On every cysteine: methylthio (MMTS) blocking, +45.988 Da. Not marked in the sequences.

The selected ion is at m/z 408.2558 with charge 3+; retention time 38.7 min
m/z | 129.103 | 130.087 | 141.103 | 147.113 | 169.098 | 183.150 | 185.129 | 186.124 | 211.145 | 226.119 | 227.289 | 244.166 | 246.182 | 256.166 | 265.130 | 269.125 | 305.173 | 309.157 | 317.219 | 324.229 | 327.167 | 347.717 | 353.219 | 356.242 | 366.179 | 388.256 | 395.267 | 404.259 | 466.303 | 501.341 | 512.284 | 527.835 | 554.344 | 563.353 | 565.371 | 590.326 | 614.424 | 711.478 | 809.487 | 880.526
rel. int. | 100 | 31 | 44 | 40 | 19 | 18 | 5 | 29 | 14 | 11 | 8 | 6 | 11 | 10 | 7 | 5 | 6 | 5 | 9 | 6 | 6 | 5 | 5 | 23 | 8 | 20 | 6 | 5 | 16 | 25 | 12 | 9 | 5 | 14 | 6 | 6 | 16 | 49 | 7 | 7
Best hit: PAGTGKPLIAAVK (confidence 99%)
Elemental formula: C56H99N15O15 | Mass error: +0.9 ppm | Order not fixed by the main ion series: G5-K6
Interpreted peaks:
  129.103 y1-H2O
  130.087 y1-NH3
  141.103 a2
  147.113 y1
  169.098 b2
  183.150 int. PL-CO
  185.129 int. IA
  186.124 int. GK
  211.145 int. PL
  226.119 b3
  246.182 y2
  256.166 int. IAA
  305.173 b7^2
  309.157 b4-H2O
  317.219 y3
  324.229 int. PLI
  327.167 b4
  356.242 y7^2
  366.179 b5-H2O
  388.256 y4
  395.267 int. PLIA
  466.303 int. PLIAA
  501.341 y5
  512.284 b6
  527.835 y11^2
  554.344 y12-H2O^2
  563.353 y12^2
  565.371 int. PLIAAV
  614.424 y6
  711.478 y7

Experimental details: The sample under study is from Arabidopsis thaliana. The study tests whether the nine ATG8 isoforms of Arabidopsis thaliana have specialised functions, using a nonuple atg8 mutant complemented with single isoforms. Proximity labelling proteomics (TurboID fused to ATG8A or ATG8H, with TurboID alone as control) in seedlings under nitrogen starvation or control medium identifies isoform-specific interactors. Sample conditions: strain: Col-0; material: seedlings, 7-day-old; extract: streptavidin pull-down of biotinylated proteins, on-bead trypsin digest. The protease used was trypsin. Mass spectrometer: Orbitrap Exploris 480. Fragmentation method: HCD.